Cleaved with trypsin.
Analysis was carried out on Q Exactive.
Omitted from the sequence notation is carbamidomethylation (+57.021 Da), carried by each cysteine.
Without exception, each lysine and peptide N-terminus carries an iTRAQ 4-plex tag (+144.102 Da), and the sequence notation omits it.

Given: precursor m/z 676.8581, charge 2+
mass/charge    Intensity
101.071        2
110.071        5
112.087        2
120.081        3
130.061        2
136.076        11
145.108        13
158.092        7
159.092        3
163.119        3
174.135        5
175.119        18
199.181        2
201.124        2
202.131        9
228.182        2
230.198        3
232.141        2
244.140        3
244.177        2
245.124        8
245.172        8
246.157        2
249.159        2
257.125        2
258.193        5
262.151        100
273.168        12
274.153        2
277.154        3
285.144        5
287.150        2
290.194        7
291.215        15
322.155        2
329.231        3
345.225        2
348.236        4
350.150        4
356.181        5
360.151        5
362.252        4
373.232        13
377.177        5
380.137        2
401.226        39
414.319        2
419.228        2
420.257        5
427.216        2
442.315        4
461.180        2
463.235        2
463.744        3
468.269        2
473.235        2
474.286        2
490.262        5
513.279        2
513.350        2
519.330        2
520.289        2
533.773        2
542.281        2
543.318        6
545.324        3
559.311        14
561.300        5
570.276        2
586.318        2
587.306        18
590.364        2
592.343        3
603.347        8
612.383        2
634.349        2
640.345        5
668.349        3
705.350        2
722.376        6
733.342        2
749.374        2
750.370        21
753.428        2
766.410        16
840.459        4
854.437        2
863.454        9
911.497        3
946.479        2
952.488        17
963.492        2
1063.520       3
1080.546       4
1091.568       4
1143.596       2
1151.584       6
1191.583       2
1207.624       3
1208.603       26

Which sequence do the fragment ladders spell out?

The precursor's neutral mass is 1351.702 Da, given m/z 676.8581 and charge 2+.

y series (read from the C-terminus; start 19.018, water plus a proton):
y1 175.119: +156.101 = R
y2 262.151: +87.032 = S
y3 377.177: +115.026 = D
y4 490.262: +113.085 = L/I
y5 603.347: +113.085 = L/I
y6 766.410: +163.063 = Y
y7 952.488: +186.078 = W
y8 1080.546: +128.058 = Q
y9 1151.584: +71.038 = A
From the end of the y ladder to the whole peptide (MH+): 201.12 = G with the terminal +144.10

Here is the b series, read from the N-terminus and starting from a proton (1.007):
b1 202.131: +201.124 = G with the terminal +144.10
b2 273.168: +71.037 = A
b3 401.226: +128.058 = Q
b4 587.306: +186.080 = W
b5 750.370: +163.064 = Y
b6 863.454: +113.084 = L/I
b8 1091.568: +228.114 = a gap that may be D + L/I, or E + V (this step gives no order)
Taking water and the last b ion from MH+ leaves 243.13 = a gap that may be R + S (this step gives no order)

matched_peptide = GAQWYLIDSR; calculated_mass = 1351.701 Da. These steps cannot tell L from I.

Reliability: 99%
Ion assignments:
Q immonium: 101.071
R-NH3 immonium: 112.087
Y immonium: 136.076
tag ion: 145.108
y1-NH3: 158.092
W immonium: 159.092
a1: 174.135
y1: 175.119
b1: 202.131
y2-H2O: 244.140
y2-NH3: 245.124
a2: 245.172
int(YL-CO): 249.159
y2: 262.151
b2: 273.168
int(YL): 277.154
int(WY-CO): 322.155
int(WY): 350.150
y3-NH3: 360.151
a3: 373.232
y3: 377.177
b3: 401.226
int(WYL): 463.235
y4-NH3: 473.235
y4: 490.262
a4: 559.311
b4-NH3: 570.276
y5-NH3: 586.318
b4: 587.306
y5: 603.347
p-NH3++: 668.349
a5: 722.376
b5-NH3: 733.342
b5: 750.370
y6: 766.410
b6: 863.454
y7: 952.488
y8-NH3: 1063.520
y8: 1080.546
b8: 1091.568
y9: 1151.584